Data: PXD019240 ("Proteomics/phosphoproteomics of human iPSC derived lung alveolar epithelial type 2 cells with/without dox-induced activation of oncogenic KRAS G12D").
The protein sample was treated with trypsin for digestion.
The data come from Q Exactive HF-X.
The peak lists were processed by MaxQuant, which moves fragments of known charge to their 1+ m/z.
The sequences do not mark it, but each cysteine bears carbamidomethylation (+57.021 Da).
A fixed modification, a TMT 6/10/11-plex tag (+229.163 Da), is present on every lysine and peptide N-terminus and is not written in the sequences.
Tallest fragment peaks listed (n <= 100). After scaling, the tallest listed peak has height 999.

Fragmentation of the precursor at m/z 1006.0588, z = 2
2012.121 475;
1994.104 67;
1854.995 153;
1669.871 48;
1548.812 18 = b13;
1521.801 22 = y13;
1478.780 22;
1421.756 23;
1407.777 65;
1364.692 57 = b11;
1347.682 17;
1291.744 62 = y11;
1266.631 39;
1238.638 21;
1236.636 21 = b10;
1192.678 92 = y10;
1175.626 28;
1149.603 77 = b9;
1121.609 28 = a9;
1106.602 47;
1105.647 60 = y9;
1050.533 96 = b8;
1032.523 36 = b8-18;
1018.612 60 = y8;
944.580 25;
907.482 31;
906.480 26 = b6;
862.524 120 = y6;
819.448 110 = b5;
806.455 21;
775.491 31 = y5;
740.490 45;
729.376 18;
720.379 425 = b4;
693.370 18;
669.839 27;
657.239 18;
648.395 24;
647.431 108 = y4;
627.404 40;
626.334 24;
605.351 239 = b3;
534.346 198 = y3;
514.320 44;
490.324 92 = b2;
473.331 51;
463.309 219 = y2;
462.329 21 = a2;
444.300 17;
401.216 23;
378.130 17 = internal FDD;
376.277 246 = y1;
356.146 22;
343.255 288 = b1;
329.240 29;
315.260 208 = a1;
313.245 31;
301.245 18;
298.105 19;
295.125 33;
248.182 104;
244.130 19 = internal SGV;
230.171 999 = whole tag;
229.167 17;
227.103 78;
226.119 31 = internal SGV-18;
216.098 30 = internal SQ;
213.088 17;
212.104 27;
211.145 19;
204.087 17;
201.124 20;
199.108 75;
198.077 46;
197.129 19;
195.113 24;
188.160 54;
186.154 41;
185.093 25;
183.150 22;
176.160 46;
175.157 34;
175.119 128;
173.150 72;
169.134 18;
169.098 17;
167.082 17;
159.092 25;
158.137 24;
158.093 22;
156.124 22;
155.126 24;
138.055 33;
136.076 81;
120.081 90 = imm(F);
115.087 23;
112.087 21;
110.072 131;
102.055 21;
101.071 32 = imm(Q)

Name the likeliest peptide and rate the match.
IFDDVSSGVSQLASK
Match confidence: confident, 99%

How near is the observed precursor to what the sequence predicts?
Theory gives m/z 1006.0592; the error is then -0.4 ppm.